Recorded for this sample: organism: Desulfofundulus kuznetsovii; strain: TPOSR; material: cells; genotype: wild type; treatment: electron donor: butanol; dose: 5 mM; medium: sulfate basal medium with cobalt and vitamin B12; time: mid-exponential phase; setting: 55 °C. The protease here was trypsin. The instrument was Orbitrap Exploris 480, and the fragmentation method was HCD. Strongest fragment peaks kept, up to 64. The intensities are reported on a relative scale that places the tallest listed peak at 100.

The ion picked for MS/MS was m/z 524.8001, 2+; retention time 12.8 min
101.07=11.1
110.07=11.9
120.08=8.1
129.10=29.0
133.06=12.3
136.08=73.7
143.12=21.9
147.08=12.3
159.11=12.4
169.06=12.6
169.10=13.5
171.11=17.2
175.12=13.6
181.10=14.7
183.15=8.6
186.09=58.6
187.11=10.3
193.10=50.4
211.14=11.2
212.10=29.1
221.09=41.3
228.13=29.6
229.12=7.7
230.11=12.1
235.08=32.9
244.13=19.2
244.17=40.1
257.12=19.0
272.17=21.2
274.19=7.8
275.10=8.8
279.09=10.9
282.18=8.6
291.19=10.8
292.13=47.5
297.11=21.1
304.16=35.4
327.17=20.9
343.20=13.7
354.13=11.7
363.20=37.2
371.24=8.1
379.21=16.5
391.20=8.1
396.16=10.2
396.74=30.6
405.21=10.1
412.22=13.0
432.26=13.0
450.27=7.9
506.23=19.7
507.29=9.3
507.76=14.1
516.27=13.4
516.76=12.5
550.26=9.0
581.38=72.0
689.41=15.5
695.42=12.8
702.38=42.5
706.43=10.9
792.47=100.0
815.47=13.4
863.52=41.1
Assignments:
mz,ion
175.12,y1+ +R
272.17,y2+ +P
371.24,y3+ +V
581.38,y5+ +PL
291.19,y5++
695.42,y6+ +N
792.47,y7+ +P
396.74,y7++
863.52,y8+ +A
432.26,y8++
186.09,b2+ +GQ
257.12,b3+ +A
169.06,b2-NH3+
101.07,immonium Q
Interpretation: GQAPNPLVPR
Posterior probability: 0.99
Mods: none
Chemical formula: C46H77N15O13
Precursor error: +3.0 ppm
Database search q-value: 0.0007
Observed mass: 1047.586 Da
Cleavage: one end was not made by the enzyme
Residues whose order the peaks leave open: G1-Q2, P6-L7